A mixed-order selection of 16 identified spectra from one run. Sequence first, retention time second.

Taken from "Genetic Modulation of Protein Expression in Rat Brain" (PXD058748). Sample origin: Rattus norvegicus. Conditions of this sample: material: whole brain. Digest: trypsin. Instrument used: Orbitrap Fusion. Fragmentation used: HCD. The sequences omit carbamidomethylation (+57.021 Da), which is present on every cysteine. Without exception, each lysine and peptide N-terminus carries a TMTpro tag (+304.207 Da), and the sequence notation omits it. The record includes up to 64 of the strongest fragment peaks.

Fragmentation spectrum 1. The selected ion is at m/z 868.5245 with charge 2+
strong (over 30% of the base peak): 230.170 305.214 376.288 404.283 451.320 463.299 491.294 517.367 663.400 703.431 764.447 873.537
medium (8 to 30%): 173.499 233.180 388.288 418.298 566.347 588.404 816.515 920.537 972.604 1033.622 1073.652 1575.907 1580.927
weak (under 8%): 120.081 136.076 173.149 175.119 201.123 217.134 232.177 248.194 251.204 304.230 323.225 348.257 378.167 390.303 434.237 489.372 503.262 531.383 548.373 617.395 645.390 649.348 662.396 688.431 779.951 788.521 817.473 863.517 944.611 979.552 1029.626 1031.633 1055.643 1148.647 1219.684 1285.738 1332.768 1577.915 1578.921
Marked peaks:
mz,ion
201.12,int VT
305.21,whole tag
376.29,a1
404.28,b1
451.32,y1
489.37,a2
517.37,b2
566.35,y2
588.40,b3
645.39,y3-H2O
663.40,y3
703.43,b4
764.45,y4
788.52,a5
816.52,b5
863.52,y5
873.54,b6
920.54,y6
944.61,a7
972.60,b7
1033.62,y7
1055.64,b8-H2O
1073.65,b8
1148.65,y8
1219.68,y9
1285.74,b10
1332.77,y10
Ranking:
1. VLADLGVTPDK [99%]
Further peaks fit a co-eluting peptide: VNVAEVLVNQGAHVDAQTK/3 at m/z 867.49, with b3 617.40, b4 688.43, b5 817.47, b7 1029.63
Retention time: 81.2 min

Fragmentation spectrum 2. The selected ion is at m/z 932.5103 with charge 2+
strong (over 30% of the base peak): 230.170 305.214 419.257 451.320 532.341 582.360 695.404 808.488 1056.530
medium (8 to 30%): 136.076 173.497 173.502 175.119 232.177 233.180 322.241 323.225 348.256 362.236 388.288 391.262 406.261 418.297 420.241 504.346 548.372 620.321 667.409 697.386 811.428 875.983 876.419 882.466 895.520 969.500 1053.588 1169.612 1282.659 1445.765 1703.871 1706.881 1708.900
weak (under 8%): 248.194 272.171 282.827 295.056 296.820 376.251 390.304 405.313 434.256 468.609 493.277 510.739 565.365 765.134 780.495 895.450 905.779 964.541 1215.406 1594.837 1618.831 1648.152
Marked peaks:
mz,ion
136.08,Y immonium
305.21,whole tag
391.26,a1
419.26,b1
451.32,y1
504.35,a2
532.34,b2
582.36,y2
667.41,a3
695.40,b3
697.39,y3
780.50,a4
808.49,b4
811.43,y4
882.47,y5
895.52,b5
964.54,b6-H2O
969.50,y6
1053.59,b7
1056.53,y7
1169.61,y8
1282.66,b9
1445.77,y10
Ranking:
1. NLYISSANDMK [99%]
Retention time: 55.0 min

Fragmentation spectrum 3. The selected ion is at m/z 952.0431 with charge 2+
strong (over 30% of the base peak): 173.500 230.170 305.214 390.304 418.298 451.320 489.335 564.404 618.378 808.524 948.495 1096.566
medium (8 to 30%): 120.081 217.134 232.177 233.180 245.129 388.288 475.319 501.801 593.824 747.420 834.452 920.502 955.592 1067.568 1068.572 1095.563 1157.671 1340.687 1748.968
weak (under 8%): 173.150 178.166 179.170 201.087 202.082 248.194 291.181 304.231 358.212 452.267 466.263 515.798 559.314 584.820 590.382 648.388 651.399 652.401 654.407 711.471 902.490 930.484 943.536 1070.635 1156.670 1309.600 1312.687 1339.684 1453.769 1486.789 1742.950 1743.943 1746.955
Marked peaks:
mz,ion
120.08,F immonium
201.09,int AE
202.08,int SN
217.13,int FP-CO
245.13,int FP
305.21,whole tag
358.21,int PFI
390.30,a1
418.30,b1
451.32,y1
489.34,b2
564.40,y2
590.38,a3
618.38,b3
711.47,y3
747.42,b4
808.52,y4
834.45,b5
920.50,a6
930.48,b6-H2O
943.54,precursor-NH3++
948.50,b6
955.59,y5
1067.57,a7
1068.57,a7 isotope
1095.56,b7
1096.57,b7 isotope
1156.67,y7
1339.68,b9
Ranking:
1. IAEESNFPFIK [99%]
Retention time: 89.5 min

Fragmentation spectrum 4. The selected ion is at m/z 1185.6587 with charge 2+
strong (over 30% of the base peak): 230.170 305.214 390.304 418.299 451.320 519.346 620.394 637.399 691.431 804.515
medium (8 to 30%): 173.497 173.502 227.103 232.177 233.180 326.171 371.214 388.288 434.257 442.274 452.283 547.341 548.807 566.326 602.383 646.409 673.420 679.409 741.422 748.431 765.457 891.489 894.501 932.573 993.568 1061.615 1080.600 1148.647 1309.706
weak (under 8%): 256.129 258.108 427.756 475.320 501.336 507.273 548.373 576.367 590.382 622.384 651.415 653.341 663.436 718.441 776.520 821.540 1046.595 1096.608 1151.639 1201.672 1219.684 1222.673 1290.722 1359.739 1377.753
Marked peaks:
mz,ion
258.11,int QE
305.21,whole tag
390.30,a1
418.30,b1
451.32,y1
501.34,b2-H2O
519.35,b2
602.38,b3-H2O
620.39,b3
637.40,y2
663.44,a4
673.42,b4-H2O
691.43,b4
748.43,y3-NH3
765.46,y3
776.52,a5
804.52,b5
894.50,y4
932.57,b6
993.57,y5
1061.62,b7
1080.60,y6
1148.65,b8
1151.64,y7
1201.67,b9-H2O
1219.68,b9
1222.67,y8
1290.72,b10
1309.71,y9
1359.74,b11-H2O
1377.75,b11
Ranking:
1. LTTALQESAASVEQWK [99%]
Retention time: 92.9 min

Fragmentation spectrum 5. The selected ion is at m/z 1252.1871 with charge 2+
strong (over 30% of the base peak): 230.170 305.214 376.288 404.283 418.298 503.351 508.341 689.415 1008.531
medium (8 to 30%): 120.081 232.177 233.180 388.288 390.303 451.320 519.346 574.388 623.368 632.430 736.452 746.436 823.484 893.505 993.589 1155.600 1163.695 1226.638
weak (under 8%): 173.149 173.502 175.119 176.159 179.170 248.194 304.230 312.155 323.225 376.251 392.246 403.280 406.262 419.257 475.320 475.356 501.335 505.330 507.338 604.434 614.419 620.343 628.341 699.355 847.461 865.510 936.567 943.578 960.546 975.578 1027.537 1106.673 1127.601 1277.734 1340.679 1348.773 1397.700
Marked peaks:
mz,ion
120.08,F immonium
305.21,whole tag
376.29,a1
404.28,b1
451.32,y1
475.36,a2
503.35,b2
508.34,y2
574.39,b3
623.37,y3
689.42,b4
736.45,y4
746.44,b5
823.48,y5
865.51,a6
893.51,b6
936.57,y6
975.58,y7-H2O
993.59,y7
1008.53,b7
1106.67,y8
1127.60,a8
1155.60,b8
1163.70,y9
1226.64,b9
1277.73,y10
1340.68,b10
1348.77,y11
1397.70,b11
Ranking:
1. VVADGFDFANGIGISLDGK [99%]
Retention time: 95.7 min

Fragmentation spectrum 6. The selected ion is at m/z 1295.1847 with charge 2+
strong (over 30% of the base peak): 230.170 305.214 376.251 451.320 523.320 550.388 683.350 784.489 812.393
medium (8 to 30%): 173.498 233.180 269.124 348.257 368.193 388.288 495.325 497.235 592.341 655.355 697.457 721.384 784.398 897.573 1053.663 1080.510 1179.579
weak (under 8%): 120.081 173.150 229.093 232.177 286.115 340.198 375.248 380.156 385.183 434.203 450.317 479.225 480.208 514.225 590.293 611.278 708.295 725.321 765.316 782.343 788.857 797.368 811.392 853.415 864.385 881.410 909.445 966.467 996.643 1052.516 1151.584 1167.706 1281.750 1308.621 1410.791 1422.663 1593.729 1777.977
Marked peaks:
mz,ion
120.08,F immonium
229.09,int NN
269.12,int PGN
286.12,int NNG
305.21,whole tag
348.26,a1
368.19,int PGNV
376.25,b1
385.18,int NNGV
451.32,y1
495.33,a2
497.24,int PGNVE
523.32,b2
550.39,y2
611.28,int PGNVEN
655.36,a3
683.35,b3
697.46,y3
784.40,a4
784.49,y4
812.39,b4
897.57,y5
909.45,b5
966.47,b6
996.64,y6
1052.52,a7
1053.66,y7
1080.51,b7
1151.58,a8
1167.71,y8
1179.58,b8
1281.75,y9
1308.62,b9
1410.79,y10
1422.66,b10
1593.73,b12
1777.98,y14
Ranking:
1. AFCEPGNVENNGVLSFVK [99%]
Retention time: 90.6 min

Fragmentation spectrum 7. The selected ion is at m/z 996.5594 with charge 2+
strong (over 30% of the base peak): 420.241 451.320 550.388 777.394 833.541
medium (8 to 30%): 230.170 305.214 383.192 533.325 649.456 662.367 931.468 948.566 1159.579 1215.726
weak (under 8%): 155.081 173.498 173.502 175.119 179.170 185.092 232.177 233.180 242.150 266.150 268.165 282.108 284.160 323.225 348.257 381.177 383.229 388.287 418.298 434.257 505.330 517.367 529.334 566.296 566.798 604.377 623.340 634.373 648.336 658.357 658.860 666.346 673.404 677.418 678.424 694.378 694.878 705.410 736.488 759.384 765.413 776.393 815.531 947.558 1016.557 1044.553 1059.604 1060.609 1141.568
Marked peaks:
mz,ion
155.08,int PG
185.09,int PS
266.15,int PSV-H2O
268.17,int PGI
284.16,int PSV
305.21,whole tag
383.19,int DPGI
383.23,int PSVV
420.24,b1
451.32,y1
505.33,a2
533.33,b2
550.39,y2
634.37,a3
649.46,y3
662.37,b3
736.49,y4
759.38,b4-H2O
777.39,b4
815.53,y5-H2O
833.54,y5
931.47,b6
948.57,y6
1016.56,a7
1044.55,b7
1141.57,b8-H2O
1159.58,b8
1215.73,y9
Ranking:
1. DLEDPGIDPSVVK [99%]
Retention time: 66.3 min

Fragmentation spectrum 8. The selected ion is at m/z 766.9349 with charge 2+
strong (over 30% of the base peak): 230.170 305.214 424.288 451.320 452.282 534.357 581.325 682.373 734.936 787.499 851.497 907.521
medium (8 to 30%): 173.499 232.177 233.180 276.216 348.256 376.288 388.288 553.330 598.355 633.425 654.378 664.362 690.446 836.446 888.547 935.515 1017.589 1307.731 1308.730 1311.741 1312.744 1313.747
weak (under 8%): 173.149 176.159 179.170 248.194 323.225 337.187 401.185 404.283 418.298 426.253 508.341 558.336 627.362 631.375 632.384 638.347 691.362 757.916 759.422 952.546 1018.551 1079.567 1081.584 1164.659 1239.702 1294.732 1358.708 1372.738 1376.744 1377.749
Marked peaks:
mz,ion
305.21,whole tag
401.19,int PGVM(+15.99)
424.29,a1
426.25,y5++
451.32,y1
452.28,b1
534.36,y2-CH4SO
553.33,a2
581.33,b2
598.36,y2
633.43,y3-CH4SO
654.38,a3
664.36,b3-H2O
682.37,b3
690.45,y4-CH4SO
734.94,precursor-CH4SO++
787.50,y5-CH4SO
836.45,b5
851.50,y5
888.55,y6-CH4SO
907.52,a6
935.52,b6
952.55,y6
1017.59,y7-CH4SO
1018.55,b7-CH4SO
1081.58,y7
Ranking:
1. FETPGVM(+15.99)K [99%]
Retention time: 45.4 min

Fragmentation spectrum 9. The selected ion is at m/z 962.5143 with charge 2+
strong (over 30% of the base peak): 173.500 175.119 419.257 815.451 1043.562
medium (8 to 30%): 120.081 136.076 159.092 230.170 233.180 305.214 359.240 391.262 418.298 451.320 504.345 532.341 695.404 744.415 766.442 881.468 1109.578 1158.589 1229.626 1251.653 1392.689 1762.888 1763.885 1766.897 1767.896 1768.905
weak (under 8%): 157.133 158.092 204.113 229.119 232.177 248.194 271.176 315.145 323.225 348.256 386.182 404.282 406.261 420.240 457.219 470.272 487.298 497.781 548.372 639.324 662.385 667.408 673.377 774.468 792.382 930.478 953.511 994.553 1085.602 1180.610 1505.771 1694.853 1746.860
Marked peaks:
mz,ion
136.08,Y immonium
158.09,y1-NH3
159.09,W immonium
175.12,y1
229.12,int DI
271.18,y2-NH3
305.21,whole tag
315.15,int WQ
359.24,y3
386.18,int AWQ
391.26,a1
419.26,b1
457.22,int AAWQ
470.27,y4-NH3
487.30,y4
504.35,a2
532.34,b2
667.41,a3
673.38,y5
695.40,b3
744.42,y6
766.44,b4
815.45,y7
881.47,b5
930.48,y8
953.51,precursor-H2O++
994.55,b6
1043.56,y9
1109.58,b7
1158.59,y10
1180.61,b8
1229.63,y11
1251.65,b9
1392.69,y12
1505.77,y13
Ranking:
1. NLYADIDAAWQALR [99%]
Retention time: 98.2 min

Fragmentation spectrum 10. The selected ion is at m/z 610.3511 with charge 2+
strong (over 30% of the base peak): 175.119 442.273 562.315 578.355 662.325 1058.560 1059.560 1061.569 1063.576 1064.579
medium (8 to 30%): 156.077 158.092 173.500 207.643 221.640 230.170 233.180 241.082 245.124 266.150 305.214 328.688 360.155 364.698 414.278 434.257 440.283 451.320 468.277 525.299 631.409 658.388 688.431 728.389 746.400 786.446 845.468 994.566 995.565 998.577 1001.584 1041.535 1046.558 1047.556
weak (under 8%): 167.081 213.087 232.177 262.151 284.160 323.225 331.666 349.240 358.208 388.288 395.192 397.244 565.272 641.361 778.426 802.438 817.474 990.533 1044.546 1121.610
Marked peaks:
mz,ion
158.09,y1-NH3
175.12,y1
245.12,y2-NH3
262.15,y2
266.15,int PSV-H2O
284.16,int PSV
305.21,whole tag
358.21,y3-NH3
397.24,int PSVL
434.26,b1
562.32,b2
641.36,b3-H2O
658.39,y6
728.39,b4-H2O
746.40,b4
786.45,y7
817.47,a5
845.47,b5
Ranking:
1. EQPSVLSR [99%]
Retention time: 23.2 min

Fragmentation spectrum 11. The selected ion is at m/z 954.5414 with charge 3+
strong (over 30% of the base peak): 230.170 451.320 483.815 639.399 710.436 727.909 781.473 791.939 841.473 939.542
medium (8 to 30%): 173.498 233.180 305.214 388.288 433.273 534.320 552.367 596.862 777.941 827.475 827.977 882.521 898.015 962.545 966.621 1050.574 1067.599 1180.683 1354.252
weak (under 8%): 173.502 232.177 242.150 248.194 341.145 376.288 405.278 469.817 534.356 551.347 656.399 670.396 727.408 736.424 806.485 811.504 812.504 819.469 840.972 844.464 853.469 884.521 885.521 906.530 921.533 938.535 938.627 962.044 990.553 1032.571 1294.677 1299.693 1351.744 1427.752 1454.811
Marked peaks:
mz,ion
242.15,int LQ
305.21,whole tag
405.28,a1
433.27,b1
451.32,y1
483.82,b3++
534.32,b2
534.36,y2-H2O
552.37,y2
596.86,b5++
639.40,y3
670.40,b6++
710.44,y4
727.91,b7++
781.47,y5
791.94,b8++
841.47,b9++
882.52,y6
898.02,b10++
921.53,y7-H2O
938.63,a3
939.54,y7
962.04,b11++
962.55,b11++ isotope
966.62,b3
990.55,b12++
1032.57,b13-NH3++
1050.57,y8-NH3
1067.60,y8
1180.68,y9
1454.81,b7
Ranking:
1. QTKPEFDQVLQGTAASTK [99%]
Retention time: 64.7 min

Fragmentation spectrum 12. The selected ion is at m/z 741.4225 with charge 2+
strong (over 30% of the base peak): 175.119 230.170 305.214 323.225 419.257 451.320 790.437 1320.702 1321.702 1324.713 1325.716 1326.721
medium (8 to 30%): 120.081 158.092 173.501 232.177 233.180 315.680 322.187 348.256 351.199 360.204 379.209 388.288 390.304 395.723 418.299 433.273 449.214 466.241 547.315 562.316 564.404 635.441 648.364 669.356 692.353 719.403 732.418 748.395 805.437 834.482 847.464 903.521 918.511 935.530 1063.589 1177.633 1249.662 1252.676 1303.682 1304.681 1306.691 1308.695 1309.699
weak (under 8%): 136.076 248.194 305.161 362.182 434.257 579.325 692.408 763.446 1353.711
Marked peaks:
mz,ion
120.08,F immonium
158.09,y1-NH3
175.12,y1
305.16,y2-NH3
305.21,whole tag
322.19,y2
362.18,y3-NH3
379.21,y3
419.26,b1
449.21,y4-NH3
466.24,y4
547.32,b2
579.33,y5
648.36,b3
692.41,y6
719.40,b4
732.42,precursor-H2O++
763.45,y7
790.44,b5
834.48,y8
903.52,b6
918.51,y9-NH3
935.53,y9
1063.59,y10
Ranking:
1. NQTAALISGFR [99%]
Retention time: 59.2 min

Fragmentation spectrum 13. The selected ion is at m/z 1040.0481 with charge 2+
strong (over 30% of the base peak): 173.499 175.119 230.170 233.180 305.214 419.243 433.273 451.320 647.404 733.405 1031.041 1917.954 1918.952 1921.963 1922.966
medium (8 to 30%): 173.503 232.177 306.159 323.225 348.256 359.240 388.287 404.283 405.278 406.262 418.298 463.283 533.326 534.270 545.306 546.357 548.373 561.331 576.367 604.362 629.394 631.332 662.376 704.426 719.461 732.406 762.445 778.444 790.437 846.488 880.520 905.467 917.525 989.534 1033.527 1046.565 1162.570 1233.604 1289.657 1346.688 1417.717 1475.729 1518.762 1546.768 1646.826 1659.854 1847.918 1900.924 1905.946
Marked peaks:
mz,ion
175.12,y1
305.21,whole tag
359.24,y3
533.33,b2
576.37,a3
604.36,b3
733.41,b4
846.49,b5
905.47,y9
917.53,b6
1031.04,precursor-H2O++
1033.53,y10
1046.57,b7
1162.57,y11
1233.60,y12
1346.69,y13
1475.73,y14
1546.77,y15
1659.85,y16
Ranking:
1. DLAELAEQSSTAAELAR [99%]
Retention time: 83.6 min

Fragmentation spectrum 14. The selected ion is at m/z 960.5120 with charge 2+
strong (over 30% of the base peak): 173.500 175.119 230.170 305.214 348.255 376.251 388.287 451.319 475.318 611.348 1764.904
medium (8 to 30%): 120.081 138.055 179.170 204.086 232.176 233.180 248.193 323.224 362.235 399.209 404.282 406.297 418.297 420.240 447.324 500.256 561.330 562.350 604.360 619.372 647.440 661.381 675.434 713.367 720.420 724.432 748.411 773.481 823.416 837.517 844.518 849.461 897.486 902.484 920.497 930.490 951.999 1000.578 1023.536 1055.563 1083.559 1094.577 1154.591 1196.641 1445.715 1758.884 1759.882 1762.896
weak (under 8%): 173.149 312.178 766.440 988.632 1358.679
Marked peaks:
mz,ion
120.08,F immonium
175.12,y1
305.21,whole tag
312.18,y2
362.24,b1
399.21,y3
447.32,a2
475.32,b2
500.26,y4
562.35,b3
619.37,b4
713.37,y6
766.44,b5
897.49,y8
952.00,precursor-NH3++
1023.54,b7
1094.58,b8
1154.59,y10
1358.68,y12
1445.72,y13
Ranking:
1. GLSGFQEALNVTSHR [99%]
Retention time: 67.4 min

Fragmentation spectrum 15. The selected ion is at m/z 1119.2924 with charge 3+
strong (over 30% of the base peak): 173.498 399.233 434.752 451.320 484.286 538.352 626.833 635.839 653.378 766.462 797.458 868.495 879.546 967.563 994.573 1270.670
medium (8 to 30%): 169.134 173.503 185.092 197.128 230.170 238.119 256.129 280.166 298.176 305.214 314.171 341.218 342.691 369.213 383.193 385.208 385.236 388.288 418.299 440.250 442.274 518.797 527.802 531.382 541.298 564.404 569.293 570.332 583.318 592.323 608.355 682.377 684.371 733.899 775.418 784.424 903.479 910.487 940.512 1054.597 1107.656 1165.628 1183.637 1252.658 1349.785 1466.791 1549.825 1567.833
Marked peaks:
mz,ion
169.13,int PV-CO
185.09,int SP
197.13,int PV
238.12,int PSA-H2O
256.13,int PSA
280.17,int PVT-H2O
298.18,int PVT
305.21,whole tag
314.17,int LAE
342.69,b3++
369.21,int PSAL
385.21,int SPVT
399.23,b4++
434.75,b5++
440.25,int PSALA
442.27,b1
451.32,y1
484.29,b6++
518.80,b7-H2O++
527.80,b7++
538.35,y2
569.29,int PSALAE
570.33,b2
583.32,b8-H2O++
592.32,b8++
626.83,b9-H2O++
635.84,b9++
653.38,y3
684.37,b3
733.90,b11++
766.46,y4
775.42,b12-H2O++
784.42,b12++
797.46,b4
868.50,b5
879.55,y5
903.48,b15-NH3++
967.56,b6
994.57,y6
1054.60,b7
1107.66,y7
1165.63,b8-H2O
1183.64,b8
1252.66,b9-H2O
1270.67,b9
1349.79,y9
1466.79,b11
1549.83,b12-H2O
1567.83,b12
Ranking:
1. HQNLAVSESPVTPSALAELLDLLDSK [99%]
Retention time: 102.6 min

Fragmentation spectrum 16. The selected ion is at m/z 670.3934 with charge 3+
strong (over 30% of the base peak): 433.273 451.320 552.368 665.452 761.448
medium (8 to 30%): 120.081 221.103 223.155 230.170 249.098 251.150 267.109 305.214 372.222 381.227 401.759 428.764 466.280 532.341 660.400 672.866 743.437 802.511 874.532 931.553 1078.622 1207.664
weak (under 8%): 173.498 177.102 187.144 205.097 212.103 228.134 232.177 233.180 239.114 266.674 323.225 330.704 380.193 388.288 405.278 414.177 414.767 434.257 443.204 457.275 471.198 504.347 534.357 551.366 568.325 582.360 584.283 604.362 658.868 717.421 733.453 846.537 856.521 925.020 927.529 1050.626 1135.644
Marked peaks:
mz,ion
120.08,F immonium
177.10,int GF-CO
205.10,int GF
223.16,int HI-CO
228.13,int VQ
239.11,int EH-CO
249.10,int EH-H2O
251.15,int HI
267.11,int EH
305.21,whole tag
380.19,int EHI
401.76,y4++
405.28,a1
414.18,int FEH
433.27,b1
451.32,y1
457.28,y5-H2O++
466.28,y5++
471.20,int GFEH
504.35,a2
532.34,b2
534.36,y2-H2O
552.37,y2
568.33,y7++
660.40,b3
665.45,y3
672.87,b9++
733.45,a4
743.44,b4-H2O
761.45,b4
802.51,y4
846.54,a5
856.52,b5-H2O
874.53,b5
931.55,b6
1050.63,a7
1078.62,b7
1135.64,y7
1207.66,b8
Ranking:
1. QVQTIGFEHITK [99%]
Retention time: 55.1 min